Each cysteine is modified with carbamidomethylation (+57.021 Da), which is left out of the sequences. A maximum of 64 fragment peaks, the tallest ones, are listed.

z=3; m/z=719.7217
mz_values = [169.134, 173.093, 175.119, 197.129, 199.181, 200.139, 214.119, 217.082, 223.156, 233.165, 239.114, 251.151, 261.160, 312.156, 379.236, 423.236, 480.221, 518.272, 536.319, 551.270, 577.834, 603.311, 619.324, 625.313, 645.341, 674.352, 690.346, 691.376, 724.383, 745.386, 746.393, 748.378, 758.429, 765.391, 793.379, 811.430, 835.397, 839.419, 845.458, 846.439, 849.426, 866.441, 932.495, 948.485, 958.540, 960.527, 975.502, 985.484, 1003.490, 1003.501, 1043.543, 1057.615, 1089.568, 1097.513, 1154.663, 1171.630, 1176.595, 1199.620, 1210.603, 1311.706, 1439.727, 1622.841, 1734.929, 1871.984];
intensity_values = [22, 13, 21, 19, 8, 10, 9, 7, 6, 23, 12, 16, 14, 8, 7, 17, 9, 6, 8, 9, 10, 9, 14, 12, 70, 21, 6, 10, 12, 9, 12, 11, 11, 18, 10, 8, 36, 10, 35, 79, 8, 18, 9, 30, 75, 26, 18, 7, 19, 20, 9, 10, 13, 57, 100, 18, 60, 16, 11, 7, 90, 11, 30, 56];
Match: TAIHLNDTHPVLSIPELMR
Probability: 0.99
Other candidates: none found
Formula: C95H157N27O28S; Mass error: +1.0 ppm; Matched intensity: 49%; Precursor neutral mass: 2156.143 Da; Order not fixed by the main ion series: T1-A2, N6-D7, P15-M18
Ions assigned: 1154.663: y(10), 958.540: y(8), 645.341: y(5), 1871.984: y(16), 845.458: y(7), 1734.929: y(15), 169.134: internal PV-CO, 175.119: y(1), 1003.490: b(9), 197.129: internal PV, 866.441: b(8), 765.391: b(7), 975.502: a(9), 1171.630: a(11), 423.236: b(4), 1199.620: b(11), 251.151: internal IH, 173.093: b(2), 239.114: internal TH, 758.429: y(6), 1057.615: y(9), 577.834: y(10)(2+), 480.221: internal HLND, 536.319: b(5), 811.430: y(14)(2+), 985.484: b(9)-H2O, 217.082: internal DT, 223.156: internal IH-CO

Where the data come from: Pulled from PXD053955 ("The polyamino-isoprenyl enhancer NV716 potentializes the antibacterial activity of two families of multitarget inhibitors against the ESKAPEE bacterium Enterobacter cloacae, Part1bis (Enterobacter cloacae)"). Taxon: Enterobacter cloacae. The sample: strain: ATCC 23355; material: cell lysate; extract: streptavidin enrichment of click-labelled proteins. The peptides come from proteins digested with trypsin. Spectrometer: Q Exactive Plus. Where isotope peaks gave a fragment's charge, it was converted to its singly charged m/z.